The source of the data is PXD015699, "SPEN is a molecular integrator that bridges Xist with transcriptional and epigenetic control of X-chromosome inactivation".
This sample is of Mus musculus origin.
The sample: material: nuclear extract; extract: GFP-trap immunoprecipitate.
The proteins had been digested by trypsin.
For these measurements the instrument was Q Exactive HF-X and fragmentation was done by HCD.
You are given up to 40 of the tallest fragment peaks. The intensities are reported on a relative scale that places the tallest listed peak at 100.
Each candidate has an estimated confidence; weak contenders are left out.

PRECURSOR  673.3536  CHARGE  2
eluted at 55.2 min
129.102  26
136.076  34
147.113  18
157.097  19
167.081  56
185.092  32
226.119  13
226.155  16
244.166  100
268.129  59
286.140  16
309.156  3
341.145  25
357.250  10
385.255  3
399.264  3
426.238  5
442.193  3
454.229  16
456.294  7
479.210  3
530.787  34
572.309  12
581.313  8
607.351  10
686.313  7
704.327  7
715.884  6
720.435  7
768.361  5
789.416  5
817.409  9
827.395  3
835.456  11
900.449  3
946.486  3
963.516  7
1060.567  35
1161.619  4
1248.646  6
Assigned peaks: 129.102 y1-H2O+ | 136.076 imm(Y) | 147.113 y1+ | 157.097 a2+ | 167.081 b2-H2O+ | 185.092 b2+ | 226.119 internal-PQ | 226.155 y2-H2O+ | 244.166 y2+ | 268.129 b3-H2O+ | 286.140 b3+ | 341.145 internal-PQD | 357.250 y3+ | 442.193 internal-TPQD | 454.229 internal-PQDI | 479.210 internal-DISY | 530.787 y9++ | 572.309 y10-H2O++ | 581.313 y10++ | 607.351 y5+ | 704.327 internal-PQDISY | 720.435 y6+ | 835.456 y7+ | 946.486 y8-NH3+ | 963.516 y8+ | 1060.567 y9+ | 1161.619 y10+ | 1248.646 y11+
Sequence: PSTPQDISYLPK
Probability: 0.99
Not ruled out: none
Chemical formula: C61H96N14O20 | Error: +0.1 ppm | Precursor neutral mass: 1344.693 Da | Termini: one end was not made by the enzyme